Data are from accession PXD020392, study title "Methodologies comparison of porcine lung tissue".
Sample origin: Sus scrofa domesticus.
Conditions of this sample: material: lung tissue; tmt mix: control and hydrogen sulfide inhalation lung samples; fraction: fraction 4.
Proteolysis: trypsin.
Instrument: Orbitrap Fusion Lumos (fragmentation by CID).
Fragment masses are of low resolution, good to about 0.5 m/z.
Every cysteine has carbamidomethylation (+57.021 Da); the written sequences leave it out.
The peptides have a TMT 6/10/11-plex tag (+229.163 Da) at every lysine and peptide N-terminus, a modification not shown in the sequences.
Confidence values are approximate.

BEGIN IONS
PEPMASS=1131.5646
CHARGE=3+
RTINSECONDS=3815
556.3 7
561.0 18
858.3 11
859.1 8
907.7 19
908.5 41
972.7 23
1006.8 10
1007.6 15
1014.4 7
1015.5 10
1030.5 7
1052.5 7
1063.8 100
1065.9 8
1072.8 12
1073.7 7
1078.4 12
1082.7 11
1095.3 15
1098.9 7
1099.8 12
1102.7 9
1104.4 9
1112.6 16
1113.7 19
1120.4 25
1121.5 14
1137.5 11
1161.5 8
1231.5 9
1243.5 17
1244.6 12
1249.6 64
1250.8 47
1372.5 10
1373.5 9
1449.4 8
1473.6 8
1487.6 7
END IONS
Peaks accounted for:
| m/z | ion |
|---|---|
| 556.3 | b3 |
| 561.0 | y8++ |
| 858.3 | b13++ |
| 907.7 | b14++ |
| 972.7 | b15++ |
| 1063.8 | b17-H2O++ |
| 1072.8 | b17++ |
| 1095.3 | b8-NH3 |
| 1112.6 | b8 |
| 1120.4 | y8 |
| 1121.5 | y8 iso1 |
| 1137.5 | b18++ |
| 1231.5 | y9-H2O |
| 1243.5 | b9 |
| 1244.6 | b9 iso1 |
| 1249.6 | y9 |
| 1372.5 | b10 |
| 1373.5 | b10 iso1 |
| 1449.4 | y11 |
| 1473.6 | b11 |
Proposed sequence: NVIAEQEVMETNQVESIEPSENETSK, highly likely
Monoisotopic mass: 3391.6707 Da
Bond coverage: 10 of 25
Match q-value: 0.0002
Order not fixed by the main ion series: N1-I3, A4-V8, N12-Q13, S16-I17, P19-K26